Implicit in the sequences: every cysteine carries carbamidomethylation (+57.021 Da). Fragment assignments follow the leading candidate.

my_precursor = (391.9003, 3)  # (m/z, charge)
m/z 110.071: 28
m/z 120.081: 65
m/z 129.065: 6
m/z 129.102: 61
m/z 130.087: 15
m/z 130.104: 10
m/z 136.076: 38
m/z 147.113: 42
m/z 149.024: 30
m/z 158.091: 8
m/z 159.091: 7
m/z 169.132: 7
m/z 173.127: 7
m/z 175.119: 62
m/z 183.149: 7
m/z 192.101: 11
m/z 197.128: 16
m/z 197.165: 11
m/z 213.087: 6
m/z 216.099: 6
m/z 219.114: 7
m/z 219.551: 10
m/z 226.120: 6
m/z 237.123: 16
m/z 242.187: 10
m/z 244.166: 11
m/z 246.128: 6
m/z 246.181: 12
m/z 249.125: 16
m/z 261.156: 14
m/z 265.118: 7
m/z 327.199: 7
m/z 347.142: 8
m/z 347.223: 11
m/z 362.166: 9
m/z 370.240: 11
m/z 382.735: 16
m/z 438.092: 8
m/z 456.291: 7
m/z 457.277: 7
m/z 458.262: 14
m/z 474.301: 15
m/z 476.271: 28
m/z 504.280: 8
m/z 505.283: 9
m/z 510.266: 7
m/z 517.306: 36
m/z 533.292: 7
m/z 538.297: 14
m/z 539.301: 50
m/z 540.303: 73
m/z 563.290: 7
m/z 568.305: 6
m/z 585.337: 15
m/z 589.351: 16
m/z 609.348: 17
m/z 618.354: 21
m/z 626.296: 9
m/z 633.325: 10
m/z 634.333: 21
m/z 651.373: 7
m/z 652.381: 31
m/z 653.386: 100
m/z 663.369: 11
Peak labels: 147.113 = y1; 246.181 = y2; 347.223 = y3; 476.271 = y4; 589.351 = y5; 242.187 = b2; 370.240 = b3; 457.277 = b4; 585.337 = b5; 129.102 = y1-H2O; 130.087 = y1-NH3; 458.262 = y4-H2O; 568.305 = b5-NH3; 505.283 = b9-H2O²⁺; 130.104 = y1-H2O+i
Proposed peptide: KLQSQIETVK - 99%
Molecular formula: C51H92N14O17; Share of listed intensity explained: 23%; Cleavages seen: 8 of 9; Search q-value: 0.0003; From protein: Keratin, type II cytoskeletal 78 (KRT78, A6QNX5); Location: 332-341; Taxon: Bos taurus; Measured neutral mass: 1172.679 Da

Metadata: Organism(s): Bos taurus. The sample: strain: Holstein; material: rumen epithelium. Proteolysis: trypsin. The spectra come from Q Exactive HF, and fragmentation was by HCD.